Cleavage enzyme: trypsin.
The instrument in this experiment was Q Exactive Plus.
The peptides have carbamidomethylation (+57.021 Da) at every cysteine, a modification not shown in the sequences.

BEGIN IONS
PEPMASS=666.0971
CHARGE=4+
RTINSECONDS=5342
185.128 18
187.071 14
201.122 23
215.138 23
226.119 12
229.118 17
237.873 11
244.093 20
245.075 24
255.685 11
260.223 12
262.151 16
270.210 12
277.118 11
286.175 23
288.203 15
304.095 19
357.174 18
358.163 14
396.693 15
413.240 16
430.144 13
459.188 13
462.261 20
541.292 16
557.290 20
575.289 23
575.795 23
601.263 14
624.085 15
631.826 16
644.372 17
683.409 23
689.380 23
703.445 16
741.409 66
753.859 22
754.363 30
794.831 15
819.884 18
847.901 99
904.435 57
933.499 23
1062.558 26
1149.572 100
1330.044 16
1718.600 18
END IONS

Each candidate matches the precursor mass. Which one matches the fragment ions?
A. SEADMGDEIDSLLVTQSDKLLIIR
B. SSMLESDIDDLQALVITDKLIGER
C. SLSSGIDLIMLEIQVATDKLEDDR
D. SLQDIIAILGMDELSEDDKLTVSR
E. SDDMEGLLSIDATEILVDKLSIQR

D; SLQDIIAILGMDELSEDDKLTVSR. Series b and y, matched ions: 1 for A, 0 for B, 1 for C, 14 for D and 0 for E.

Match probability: 99%
Assignments: [(262.151, "y2"), (462.261, "y4"), (703.445, "y6"), (933.499, "y8"), (1062.558, "y9"), (1149.572, "y10"), (575.289, "y10(2+)"), (631.826, "y11(2+)"), (753.859, "y13(2+)"), (847.901, "y15(2+)"), (904.435, "y16(2+)"), (201.122, "b2"), (557.290, "b5"), (741.409, "b7"), (185.128, "IA internal"), (215.138, "LT internal"), (229.118, "DI internal"), (244.093, "QD internal"), (245.075, "DE internal"), (304.095, "GMD internal"), (357.174, "LQD internal"), (413.240, "DIIA internal"), (575.795, "y10(2+) M+1"), (754.363, "y13(2+) M+1")]